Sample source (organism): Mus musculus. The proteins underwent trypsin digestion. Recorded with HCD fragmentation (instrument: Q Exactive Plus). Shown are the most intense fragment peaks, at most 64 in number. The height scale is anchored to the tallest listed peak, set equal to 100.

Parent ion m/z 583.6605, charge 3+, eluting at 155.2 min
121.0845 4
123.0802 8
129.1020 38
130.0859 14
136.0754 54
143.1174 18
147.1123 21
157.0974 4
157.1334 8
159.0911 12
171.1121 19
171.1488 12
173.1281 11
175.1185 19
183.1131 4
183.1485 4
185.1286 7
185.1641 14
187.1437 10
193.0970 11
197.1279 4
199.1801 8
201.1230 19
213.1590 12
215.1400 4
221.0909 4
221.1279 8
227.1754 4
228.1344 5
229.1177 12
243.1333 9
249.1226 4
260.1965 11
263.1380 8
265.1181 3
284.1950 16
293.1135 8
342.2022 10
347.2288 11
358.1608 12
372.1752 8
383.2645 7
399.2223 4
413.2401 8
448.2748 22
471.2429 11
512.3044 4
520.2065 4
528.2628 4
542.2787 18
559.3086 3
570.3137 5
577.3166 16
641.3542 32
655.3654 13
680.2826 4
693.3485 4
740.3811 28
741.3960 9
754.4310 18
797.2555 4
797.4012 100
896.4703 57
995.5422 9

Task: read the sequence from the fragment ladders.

The precursor at m/z 583.6605, charge 3+, has a neutral mass of 1747.960 Da.

Beginning at water plus a proton (19.018), read the y ions from the C-terminus:
y1 147.1123: +128.0945 = K
y2 260.1965: +113.0842 = L/I
y3 347.2288: +87.0323 = S
y4 448.2748: +101.0460 = T
y5 577.3166: +129.0418 = E
y6 740.3811: +163.0645 = Y
y7 797.4012: +57.0201 = G
y8 896.4703: +99.0691 = V
y9 995.5422: +99.0719 = V
Gap between the last y ion and the whole peptide (MH+): 753.42 = a gap, not read here

b ladder from the N-terminus, baseline proton = 1.007:
b2 171.1121: +170.1048 = a gap that could be A + V, or G + L/I
b3 284.1950: +113.0829 = L/I
b4 383.2645: +99.0695 = V
b5 512.3044: +129.0399 = E
b6 641.3542: +129.0498 = E
b7 754.4310: +113.0768 = L/I

Reading, N- to C-terminus: [170.1048 Da]LVEELVVGYETSLK (unresolved stretches are given as masses). Leu and Ile weigh the same, so both are written L.

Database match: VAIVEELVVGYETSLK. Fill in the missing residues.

170.1048 Da is VA, whose residues add up to 170.106.
Total: 1747.961 Da calculated, 1747.960 Da from the precursor.

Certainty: high
Fragment annotation: 147.1123 [y1 +K]; 260.1965 [y2 +L]; 347.2288 [y3 +S]; 448.2748 [y4 +T]; 577.3166 [y5 +E]; 740.3811 [y6 +Y]; 797.4012 [y7 +G]; 896.4703 [y8 +V]; 995.5422 [y9 +V]; 171.1121 [b2 +VA]; 284.1950 [b3 +I]; 383.2645 [b4 +V]; 512.3044 [b5 +E]; 641.3542 [b6 +E]; 754.4310 [b7 +L]; 129.1020 [y1-18]; 130.0859 [y1-17]; 559.3086 [y5-18]; 143.1174 [a2]; 157.0974 [internal-VG]; 157.1334 [internal-AI-28]; 173.1281 [internal-SL-28]; 183.1131 [internal-SL-18]; 185.1286 [internal-AI]; 185.1641 [internal-IV-28]; 193.0970 [internal-GY-28]; 201.1230 [internal-SL]; 213.1590 [internal-IV]; 215.1400 [internal-EL-28]; 221.0909 [internal-GY]; 229.1177 [internal-VE]; 243.1333 [internal-EL]; 265.1181 [internal-YE-28]; 293.1135 [internal-YE]; 342.2022 [internal-IVE]; 358.1608 [internal-VEE]; 372.1752 [internal-EEL]; 413.2401 [internal-AIVE]; 471.2429 [internal-IVEE]; 136.0754 [imm Y]